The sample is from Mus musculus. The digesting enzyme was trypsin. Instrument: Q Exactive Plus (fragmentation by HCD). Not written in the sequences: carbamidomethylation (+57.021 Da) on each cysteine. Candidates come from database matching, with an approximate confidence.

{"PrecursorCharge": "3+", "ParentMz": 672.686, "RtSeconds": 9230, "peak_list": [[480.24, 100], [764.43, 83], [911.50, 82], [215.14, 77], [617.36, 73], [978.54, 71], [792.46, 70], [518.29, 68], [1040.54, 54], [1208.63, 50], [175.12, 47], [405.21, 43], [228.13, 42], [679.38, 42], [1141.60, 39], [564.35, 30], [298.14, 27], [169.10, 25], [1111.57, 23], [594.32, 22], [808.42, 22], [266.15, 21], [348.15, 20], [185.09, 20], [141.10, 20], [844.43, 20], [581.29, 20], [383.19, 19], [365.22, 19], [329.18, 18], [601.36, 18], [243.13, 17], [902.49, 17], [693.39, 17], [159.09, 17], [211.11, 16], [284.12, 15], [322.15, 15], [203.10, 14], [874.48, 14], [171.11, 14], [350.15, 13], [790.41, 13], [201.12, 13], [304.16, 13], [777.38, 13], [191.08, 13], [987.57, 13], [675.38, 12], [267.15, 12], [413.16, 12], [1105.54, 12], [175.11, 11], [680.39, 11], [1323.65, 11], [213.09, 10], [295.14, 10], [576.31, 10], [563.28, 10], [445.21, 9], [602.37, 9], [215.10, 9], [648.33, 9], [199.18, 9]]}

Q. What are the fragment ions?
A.
  175.12 y1 +R
  304.16 y2 +E
  405.21 y3 +T
  518.29 y4 +L
  617.36 y5 +V
  764.43 y6 +F
  911.50 y7 +F
  1040.54 y8 +E
  1111.57 y9 +A
  1208.63 y10 +P
  1323.65 y11 +D
  844.43 y15(2+)
  228.13 b2 +VQ
  329.18 b3 +T
  594.32 b6 +PPA
  693.39 b7 +V
  808.42 b8 +D
  211.11 b2-NH3
  576.31 b6-H2O
  675.38 b7-H2O
  790.41 b8-H2O
  141.10 int. PA-CO
  169.10 int. PA
  171.11 int. AV
  185.09 int. DP-CO
  213.09 int. DP
  215.10 int. VD
  215.14 int. LT
  266.15 int. PPA
  267.15 int. FF-CO
  284.12 int. DPA
  295.14 int. FF
  298.14 int. PAE
  348.15 int. AEF
  365.22 int. PPAV
  413.16 int. DPAE
  445.21 int. PAEF
  480.24 int. PPAVD

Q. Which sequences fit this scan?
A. VQTPPAVDPAEFFVLTER
Match probability: 99%
Probable co-eluting peptide: TTYWIDYILR (2+), giving b2 203.10, y4 564.35, y5 679.38, y6 792.46, y7 978.54, y8 1141.60